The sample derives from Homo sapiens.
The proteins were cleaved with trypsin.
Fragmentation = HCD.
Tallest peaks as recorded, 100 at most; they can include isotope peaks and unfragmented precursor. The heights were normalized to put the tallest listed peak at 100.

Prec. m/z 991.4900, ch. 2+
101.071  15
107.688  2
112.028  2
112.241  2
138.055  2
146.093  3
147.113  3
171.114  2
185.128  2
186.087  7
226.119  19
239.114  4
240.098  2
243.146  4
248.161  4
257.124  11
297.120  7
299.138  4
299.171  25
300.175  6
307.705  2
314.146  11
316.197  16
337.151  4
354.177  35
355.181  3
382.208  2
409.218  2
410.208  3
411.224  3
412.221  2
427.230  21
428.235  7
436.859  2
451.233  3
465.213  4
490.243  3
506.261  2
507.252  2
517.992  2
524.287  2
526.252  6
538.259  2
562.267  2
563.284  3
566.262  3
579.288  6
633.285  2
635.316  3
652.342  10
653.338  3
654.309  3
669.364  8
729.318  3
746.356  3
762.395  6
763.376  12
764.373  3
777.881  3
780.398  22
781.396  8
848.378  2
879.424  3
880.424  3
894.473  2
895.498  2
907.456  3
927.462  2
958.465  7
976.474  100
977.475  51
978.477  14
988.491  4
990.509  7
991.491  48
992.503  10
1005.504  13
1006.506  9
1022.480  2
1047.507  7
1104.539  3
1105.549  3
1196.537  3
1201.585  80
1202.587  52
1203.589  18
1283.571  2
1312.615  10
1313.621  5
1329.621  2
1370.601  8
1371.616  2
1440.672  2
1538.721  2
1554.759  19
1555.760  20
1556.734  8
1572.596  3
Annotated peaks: 101.07 [immonium Q]; 147.11 [y1]; 171.11 [b2]; 186.09 [int(GQ)]; 226.12 [int(QP)]; 248.16 [y2]; 257.12 [int(QQ)]; 299.17 [b3]; 300.18 [b3 M+1]; 314.15 [int(GQQ)]; 354.18 [int(QQP)]; 355.18 [int(QQP) M+1]; 409.22 [b4-H2O]; 410.21 [b4-NH3]; 411.22 [y3]; 427.23 [b4]; 428.24 [b4 M+1]; 451.23 [int(PQQP)]; 507.25 [b5-NH3]; 524.29 [b5]; 526.25 [y4]; 566.26 [int(PPQQD)]; 579.29 [int(PQQPGA)]; 635.32 [b6-NH3]; 652.34 [b6]; 654.31 [y5]; 729.32 [int(PPQQDY)]; 762.40 [b7-H2O]; 763.38 [b7-NH3]; 764.37 [b7-NH3 M+1]; 777.88 [y14^2+]; 780.40 [b7]; 781.40 [b7 M+1]; 879.42 [y7]; 880.42 [y7 M+1]; 958.47 [y8-H2O]; 976.47 [y8]; 977.48 [y8 M+1]; 978.48 [y8 M+2]; 988.49 [b10-NH3]; 1005.50 [b10]; 1006.51 [b10 M+1]; 1047.51 [y9]; 1104.54 [y10]; 1105.55 [y10 M+1]; 1201.59 [y11]; 1202.59 [y11 M+1]; 1203.59 [y11 M+2]; 1312.62 [y12-NH3]; 1313.62 [y12-NH3 M+1]; 1440.67 [y13-NH3]; 1554.76 [y14]; 1555.76 [y14 M+1]
ID: IGQQPQQPGAPPQQDYTK at M+1 - 90%
Modifications: none
Chemical formula: C86H133N25O29
Protein: Far upstream element-binding protein 2 (KHSRP, Q92945)
Position in protein: 629-646
Species: Homo sapiens